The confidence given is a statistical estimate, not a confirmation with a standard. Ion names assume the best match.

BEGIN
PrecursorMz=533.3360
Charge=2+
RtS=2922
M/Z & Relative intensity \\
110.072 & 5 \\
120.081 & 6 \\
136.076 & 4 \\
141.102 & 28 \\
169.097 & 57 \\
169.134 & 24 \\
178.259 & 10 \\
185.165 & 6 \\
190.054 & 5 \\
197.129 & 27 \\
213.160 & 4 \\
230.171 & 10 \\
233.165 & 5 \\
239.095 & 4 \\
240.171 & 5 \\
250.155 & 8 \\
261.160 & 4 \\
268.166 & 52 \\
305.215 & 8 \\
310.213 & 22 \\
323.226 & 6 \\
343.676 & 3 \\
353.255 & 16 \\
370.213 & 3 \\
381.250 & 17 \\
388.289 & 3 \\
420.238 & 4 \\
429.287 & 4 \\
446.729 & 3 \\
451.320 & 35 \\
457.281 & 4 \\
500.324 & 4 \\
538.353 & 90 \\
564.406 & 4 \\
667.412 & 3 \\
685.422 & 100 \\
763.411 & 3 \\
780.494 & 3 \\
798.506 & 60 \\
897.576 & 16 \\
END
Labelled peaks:
451.320 y1
538.353 y2
685.422 y3
798.506 y4
897.576 y5
169.097 b2
268.166 b3
381.250 b4
667.412 y3-H2O
780.494 y4-H2O
250.155 b3-H2O
141.102 a2
240.171 a3
353.255 a4
169.134 int. PV-CO
185.165 int. VL-CO
197.129 int. PV
213.160 int. VL
233.165 int. LF-CO
261.160 int. LF
310.213 int. PVL
457.281 int. PVLF
120.081 Imm-F
305.215 whole tag
Peptide: APVLFSK(tmtpro) - 98%
Modified residues: a TMTpro tag on K7; Calculated mass: 1064.6555 Da; Precursor error: +1.9 ppm; Share of listed intensity explained: 89%; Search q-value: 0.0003; Protein match: NAD(P) transhydrogenase, mitochondrial (Nnt, Q61941); Species: Mus musculus

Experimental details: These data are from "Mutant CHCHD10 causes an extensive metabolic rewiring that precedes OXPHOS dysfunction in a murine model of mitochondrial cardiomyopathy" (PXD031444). Biological source: Mus musculus. Conditions of this sample: material: heart. The peptides result from digestion with trypsin. Instrument: Orbitrap Fusion Lumos, HCD.